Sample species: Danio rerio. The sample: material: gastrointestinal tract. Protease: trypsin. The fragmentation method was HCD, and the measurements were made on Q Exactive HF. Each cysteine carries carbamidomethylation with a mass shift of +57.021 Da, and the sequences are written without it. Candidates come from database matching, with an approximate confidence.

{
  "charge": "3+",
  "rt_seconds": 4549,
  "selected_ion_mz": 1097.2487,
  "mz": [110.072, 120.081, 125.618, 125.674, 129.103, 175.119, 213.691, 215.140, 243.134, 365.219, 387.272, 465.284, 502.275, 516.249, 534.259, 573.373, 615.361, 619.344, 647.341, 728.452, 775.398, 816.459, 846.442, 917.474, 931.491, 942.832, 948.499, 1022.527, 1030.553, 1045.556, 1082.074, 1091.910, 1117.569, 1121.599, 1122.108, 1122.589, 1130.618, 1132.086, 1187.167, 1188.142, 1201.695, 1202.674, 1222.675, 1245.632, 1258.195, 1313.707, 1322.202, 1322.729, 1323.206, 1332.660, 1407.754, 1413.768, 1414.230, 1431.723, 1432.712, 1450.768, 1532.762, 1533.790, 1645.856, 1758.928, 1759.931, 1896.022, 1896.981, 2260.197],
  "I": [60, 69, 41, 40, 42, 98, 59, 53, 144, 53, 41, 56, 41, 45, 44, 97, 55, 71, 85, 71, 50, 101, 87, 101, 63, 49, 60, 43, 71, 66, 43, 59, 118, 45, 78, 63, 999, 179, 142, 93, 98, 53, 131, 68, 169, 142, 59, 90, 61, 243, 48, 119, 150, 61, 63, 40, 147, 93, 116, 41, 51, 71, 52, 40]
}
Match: LEFSGLQAALPPAVHLLTVSQWDQDSVLVR, good
Modified residues: none
Calculated mass: 3288.7507 Da
Error: -8.0 ppm
Explained intensity: 73%
Backbone bonds with an ion: 22 of 29
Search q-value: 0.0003
Source protein: Alpha-mannosidase (man2b1, A0A8M2BH83)
Neutral mass: 3288.724 Da
Peak assignments:
- imm. H, 110.07
- imm. F, 120.08
- y1, 175.12
- a2, 215.14
- b2, 243.13
- PPAV internal, 365.22
- y3, 387.27
- HLLT internal, 465.28
- PPAVH internal, 502.28
- b5-18, 516.25
- b5, 534.26
- y5, 573.37
- PPAVHL internal, 615.36
- a6, 619.34
- b6, 647.34
- b7, 775.40
- y7, 816.46
- b8, 846.44
- b9, 917.47
- y8, 931.49
- y16(2+), 948.50
- b10, 1030.55
- y19(2+), 1082.07
- y9, 1117.57
- y20-18(2+), 1121.60
- y20-17(2+), 1122.11
- y20(2+), 1130.62
- y21(2+), 1187.17
- y22(2+), 1222.68
- y10, 1245.63
- y23(2+), 1258.20
- y24-17(2+), 1313.71
- y24(2+), 1322.20
- y11, 1332.66
- y12, 1431.72
- y27(2+), 1450.77
- y13, 1532.76
- y14, 1645.86
- y15, 1758.93
- y15+i, 1759.93
- y16, 1896.02
- y20, 2260.20